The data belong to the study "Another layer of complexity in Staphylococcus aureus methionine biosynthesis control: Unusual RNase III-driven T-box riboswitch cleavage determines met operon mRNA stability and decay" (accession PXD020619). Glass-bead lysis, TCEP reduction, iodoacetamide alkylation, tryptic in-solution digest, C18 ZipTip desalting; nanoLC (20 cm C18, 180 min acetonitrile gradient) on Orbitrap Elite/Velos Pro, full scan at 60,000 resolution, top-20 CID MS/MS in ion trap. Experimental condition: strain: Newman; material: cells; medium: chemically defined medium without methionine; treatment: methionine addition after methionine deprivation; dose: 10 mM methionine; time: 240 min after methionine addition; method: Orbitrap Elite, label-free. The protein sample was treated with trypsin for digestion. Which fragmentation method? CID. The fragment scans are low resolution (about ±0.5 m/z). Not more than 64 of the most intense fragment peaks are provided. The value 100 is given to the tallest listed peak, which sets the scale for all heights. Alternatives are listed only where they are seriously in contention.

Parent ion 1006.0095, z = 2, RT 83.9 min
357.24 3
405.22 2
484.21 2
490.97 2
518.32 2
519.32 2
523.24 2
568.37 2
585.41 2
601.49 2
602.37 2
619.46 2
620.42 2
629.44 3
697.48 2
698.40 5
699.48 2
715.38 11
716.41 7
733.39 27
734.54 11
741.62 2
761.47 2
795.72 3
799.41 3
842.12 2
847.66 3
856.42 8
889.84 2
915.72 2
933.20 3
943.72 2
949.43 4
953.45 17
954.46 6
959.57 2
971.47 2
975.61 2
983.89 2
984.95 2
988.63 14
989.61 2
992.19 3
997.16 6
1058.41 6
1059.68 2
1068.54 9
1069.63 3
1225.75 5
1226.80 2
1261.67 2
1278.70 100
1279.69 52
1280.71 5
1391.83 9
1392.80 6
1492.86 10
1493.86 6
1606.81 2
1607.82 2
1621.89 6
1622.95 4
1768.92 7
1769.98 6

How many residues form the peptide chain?
It contains 17 residues.

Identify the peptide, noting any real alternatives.
NKFETLPIDSANYIETR - 0.99

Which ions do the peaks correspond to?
[(405.22, "y3"), (518.32, "y4"), (620.42, "b5"), (715.38, "b6-H2O"), (733.39, "b6"), (734.54, "b6 iso1"), (943.72, "b8"), (953.45, "y8"), (954.46, "y8 iso1"), (997.16, "precursor-H2O²⁺"), (1068.54, "y9"), (1069.63, "y9 iso1"), (1261.67, "y11-NH3"), (1278.70, "y11"), (1279.69, "y11 iso1"), (1391.83, "y12"), (1392.80, "y12 iso1"), (1492.86, "y13"), (1606.81, "b14"), (1607.82, "b14 iso1"), (1621.89, "y14"), (1622.95, "y14 iso1"), (1768.92, "y15"), (1769.98, "y15 iso1")]